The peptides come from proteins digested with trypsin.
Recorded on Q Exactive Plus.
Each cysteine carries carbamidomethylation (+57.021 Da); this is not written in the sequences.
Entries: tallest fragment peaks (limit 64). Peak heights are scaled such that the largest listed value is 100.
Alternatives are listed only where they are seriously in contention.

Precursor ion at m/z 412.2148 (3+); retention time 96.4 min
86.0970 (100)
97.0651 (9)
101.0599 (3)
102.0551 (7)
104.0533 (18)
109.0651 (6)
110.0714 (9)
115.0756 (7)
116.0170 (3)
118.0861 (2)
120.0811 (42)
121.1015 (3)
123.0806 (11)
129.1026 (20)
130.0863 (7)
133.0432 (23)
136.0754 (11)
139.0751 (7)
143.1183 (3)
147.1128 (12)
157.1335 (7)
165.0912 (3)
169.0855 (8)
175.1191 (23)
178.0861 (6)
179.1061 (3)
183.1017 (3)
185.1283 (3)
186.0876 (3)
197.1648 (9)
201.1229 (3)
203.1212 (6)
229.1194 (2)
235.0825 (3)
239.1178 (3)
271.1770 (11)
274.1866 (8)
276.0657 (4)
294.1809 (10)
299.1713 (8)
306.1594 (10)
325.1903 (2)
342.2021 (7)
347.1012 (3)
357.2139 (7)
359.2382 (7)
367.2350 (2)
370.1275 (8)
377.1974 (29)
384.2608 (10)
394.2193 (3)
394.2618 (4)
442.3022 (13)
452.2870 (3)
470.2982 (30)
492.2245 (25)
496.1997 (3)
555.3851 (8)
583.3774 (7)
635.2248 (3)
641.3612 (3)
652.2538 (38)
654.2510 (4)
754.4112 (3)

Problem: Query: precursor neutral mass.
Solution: 1233.623 Da = 3 × (m/z − 1.00728).

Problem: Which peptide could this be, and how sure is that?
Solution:
1) KLDLICDAMR [0.99]

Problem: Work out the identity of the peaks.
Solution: y1 175.1191, y2 306.1594, y3 377.1974, y4 492.2245, y5 652.2538, b3 357.2139, b4 470.2982, b5 583.3774, y5-NH3 635.2248, b4-H2O 452.2870, a4 442.3022, a5 555.3851, internal LD-CO 201.1229, internal LD 229.1194, internal CD 276.0657, internal LDL 342.2021, internal CDA 347.1012, immonium L/I 86.0970, immonium M 104.0533, immonium C(cam) 133.0432

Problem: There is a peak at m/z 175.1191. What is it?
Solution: m/z 175.1191 is labelled y1, which refers to the last residue (R), charge 1+.

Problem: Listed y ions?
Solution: y1, y2, y3, y4 and y5.

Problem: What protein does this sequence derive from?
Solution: Elongator complex protein 1 (Elp1, Q7TT37), residues 816 to 825.